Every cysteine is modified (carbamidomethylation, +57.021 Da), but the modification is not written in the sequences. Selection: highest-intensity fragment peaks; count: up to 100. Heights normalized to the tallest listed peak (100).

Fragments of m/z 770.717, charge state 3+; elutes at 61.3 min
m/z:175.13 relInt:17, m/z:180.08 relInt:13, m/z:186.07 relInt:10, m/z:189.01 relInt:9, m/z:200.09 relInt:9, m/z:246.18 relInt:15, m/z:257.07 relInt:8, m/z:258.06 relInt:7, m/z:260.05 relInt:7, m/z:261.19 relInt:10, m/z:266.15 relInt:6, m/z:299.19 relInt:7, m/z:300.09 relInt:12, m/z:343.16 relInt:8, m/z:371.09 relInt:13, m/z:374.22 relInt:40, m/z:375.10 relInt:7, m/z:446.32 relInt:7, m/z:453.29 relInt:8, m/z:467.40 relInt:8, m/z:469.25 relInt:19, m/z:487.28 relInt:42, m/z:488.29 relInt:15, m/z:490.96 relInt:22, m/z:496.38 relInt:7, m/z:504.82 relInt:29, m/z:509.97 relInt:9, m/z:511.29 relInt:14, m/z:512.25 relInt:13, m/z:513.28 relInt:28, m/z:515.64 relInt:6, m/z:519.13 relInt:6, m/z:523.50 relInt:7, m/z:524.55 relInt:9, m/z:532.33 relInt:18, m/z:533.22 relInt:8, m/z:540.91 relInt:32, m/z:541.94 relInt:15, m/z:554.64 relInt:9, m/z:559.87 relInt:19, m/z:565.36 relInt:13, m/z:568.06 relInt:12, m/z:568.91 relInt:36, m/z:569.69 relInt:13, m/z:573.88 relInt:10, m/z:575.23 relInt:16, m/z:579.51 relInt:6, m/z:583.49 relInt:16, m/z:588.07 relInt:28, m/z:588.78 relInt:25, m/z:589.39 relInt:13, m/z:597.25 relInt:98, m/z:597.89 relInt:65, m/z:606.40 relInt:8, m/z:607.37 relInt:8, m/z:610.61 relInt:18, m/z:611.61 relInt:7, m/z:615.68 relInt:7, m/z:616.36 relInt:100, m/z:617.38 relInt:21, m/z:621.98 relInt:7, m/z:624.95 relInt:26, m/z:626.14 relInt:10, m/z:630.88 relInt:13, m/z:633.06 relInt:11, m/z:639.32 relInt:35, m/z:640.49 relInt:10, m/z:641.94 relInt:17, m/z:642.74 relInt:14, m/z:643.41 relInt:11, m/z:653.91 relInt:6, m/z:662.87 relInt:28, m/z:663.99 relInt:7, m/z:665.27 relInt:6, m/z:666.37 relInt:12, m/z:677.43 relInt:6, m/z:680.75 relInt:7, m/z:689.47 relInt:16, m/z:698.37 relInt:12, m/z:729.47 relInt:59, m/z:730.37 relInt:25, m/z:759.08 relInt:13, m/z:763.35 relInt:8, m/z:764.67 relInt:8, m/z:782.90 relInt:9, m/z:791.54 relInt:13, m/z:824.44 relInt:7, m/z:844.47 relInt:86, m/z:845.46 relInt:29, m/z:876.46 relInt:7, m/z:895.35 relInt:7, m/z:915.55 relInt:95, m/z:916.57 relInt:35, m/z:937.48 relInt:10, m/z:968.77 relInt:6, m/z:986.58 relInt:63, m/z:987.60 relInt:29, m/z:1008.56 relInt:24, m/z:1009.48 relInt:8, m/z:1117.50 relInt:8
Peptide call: IM[Oxidation]IHQPSGGAQGMAADIEIQAR - 99%
Bond coverage: 15 of 21 | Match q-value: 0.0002 | From protein: ATP-dependent Clp protease proteolytic subunit (clpP, A0A147JBZ9) | Position in protein: 145-166 | Observed mass: 2309.129 Da
Explained peaks: y5 at 616.36, b12^2 at 597.25, y8 at 915.55, y7 at 844.47, y9 at 986.58, y6 at 729.47, y4 at 487.28, y3 or b3 at 374.22, b11^2 at 568.91, b5 at 639.32, y8 isotope at 916.57, b10^2 at 504.82, y7 isotope at 845.46, y9 isotope at 987.60, b13^2 at 662.87, y11^2 at 588.07, y6 isotope at 730.37, b10 at 1008.56, y5 isotope at 617.38, b9^2 or y4-H2O at 469.25, y1 at 175.13, b14-H2O^2 at 689.47, y4 isotope at 488.29, y2 at 246.18, b4 at 511.29, b16^2 at 791.54, b14^2 at 698.37, b5 isotope at 640.49, b2 at 261.19, b9 at 937.48, y10 at 1117.50, b10 isotope at 1009.48, b13-H2O^2 at 653.91

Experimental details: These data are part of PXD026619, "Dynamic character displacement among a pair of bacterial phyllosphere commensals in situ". The study's record names Rhizobium sp. Leaf68 and Sphingomonas sp. Leaf257. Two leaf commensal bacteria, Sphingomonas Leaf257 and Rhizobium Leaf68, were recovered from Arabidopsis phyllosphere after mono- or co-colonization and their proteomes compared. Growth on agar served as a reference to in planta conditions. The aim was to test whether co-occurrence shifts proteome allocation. Peptides were generated by digestion with trypsin. The instrument was Orbitrap Fusion, and the fragmentation method was HCD. Fragment m/z values are accurate only to about 0.5.